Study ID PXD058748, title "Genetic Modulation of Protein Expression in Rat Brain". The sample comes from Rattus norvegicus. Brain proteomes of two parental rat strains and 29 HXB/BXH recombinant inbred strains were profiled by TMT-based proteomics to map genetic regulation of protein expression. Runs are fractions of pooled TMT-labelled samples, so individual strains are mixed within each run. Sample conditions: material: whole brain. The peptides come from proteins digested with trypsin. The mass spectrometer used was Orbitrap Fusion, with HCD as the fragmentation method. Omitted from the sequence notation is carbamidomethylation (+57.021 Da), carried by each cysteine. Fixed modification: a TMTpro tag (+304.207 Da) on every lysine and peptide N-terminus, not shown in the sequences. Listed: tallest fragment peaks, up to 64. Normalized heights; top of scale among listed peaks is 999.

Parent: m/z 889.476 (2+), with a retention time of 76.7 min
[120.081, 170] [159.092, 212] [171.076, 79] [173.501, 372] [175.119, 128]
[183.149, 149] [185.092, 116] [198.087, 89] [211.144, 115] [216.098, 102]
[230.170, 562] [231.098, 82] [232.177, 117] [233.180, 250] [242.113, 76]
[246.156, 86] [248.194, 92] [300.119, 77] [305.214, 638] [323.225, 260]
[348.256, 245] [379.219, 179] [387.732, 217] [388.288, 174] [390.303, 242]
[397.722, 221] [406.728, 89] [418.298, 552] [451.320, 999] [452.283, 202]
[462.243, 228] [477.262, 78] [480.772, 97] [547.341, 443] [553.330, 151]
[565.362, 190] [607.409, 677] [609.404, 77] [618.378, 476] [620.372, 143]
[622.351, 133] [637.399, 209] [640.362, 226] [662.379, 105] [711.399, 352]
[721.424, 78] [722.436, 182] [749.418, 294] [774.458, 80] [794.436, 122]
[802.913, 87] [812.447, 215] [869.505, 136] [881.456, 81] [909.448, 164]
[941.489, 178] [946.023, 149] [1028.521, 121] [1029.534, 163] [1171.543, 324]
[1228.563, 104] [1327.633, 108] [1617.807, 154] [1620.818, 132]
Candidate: LEAMCFDGVK, 99%
Modifications: only the fixed ones; Formula: C66[13C]14H130N14[15N]4O22S2; Explained intensity: 44%; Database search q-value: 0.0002; Protein: Eukaryotic translation initiation factor 4C (Eif1ax, A0A8I6GJ49); Residues: 47-56; Taxon: Rattus norvegicus; Observed mass: 1776.937 Da
Matched peaks:
[120.081, 170] [imm F] [159.092, 212] [none] [171.076, 79] [none] [173.501, 372] [none] [175.119, 128] [none]
[183.149, 149] [none] [185.092, 116] [none] [198.087, 89] [none] [211.144, 115] [none] [216.098, 102] [none]
[230.170, 562] [none] [231.098, 82] [none] [232.177, 117] [none] [233.180, 250] [none] [242.113, 76] [none]
[246.156, 86] [none] [248.194, 92] [none] [300.119, 77] [none] [305.214, 638] [whole tag] [323.225, 260] [none]
[348.256, 245] [none] [379.219, 179] [none] [387.732, 217] [none] [388.288, 174] [none] [390.303, 242] [a1]
[397.722, 221] [none] [406.728, 89] [none] [418.298, 552] [b1] [451.320, 999] [y1] [452.283, 202] [none]
[462.243, 228] [none] [477.262, 78] [none] [480.772, 97] [none] [547.341, 443] [b2] [553.330, 151] [none]
[565.362, 190] [none] [607.409, 677] [y3] [609.404, 77] [none] [618.378, 476] [b3] [620.372, 143] [none]
[622.351, 133] [none] [637.399, 209] [none] [640.362, 226] [none] [662.379, 105] [none] [711.399, 352] [none]
[721.424, 78] [a4] [722.436, 182] [y4] [749.418, 294] [b4] [774.458, 80] [none] [794.436, 122] [none]
[802.913, 87] [none] [812.447, 215] [none] [869.505, 136] [y5] [881.456, 81] [a5] [909.448, 164] [b5]
[941.489, 178] [none] [946.023, 149] [none] [1028.521, 121] [none] [1029.534, 163] [y6] [1171.543, 324] [b7]
[1228.563, 104] [b8] [1327.633, 108] [b9] [1617.807, 154] [none] [1620.818, 132] [none]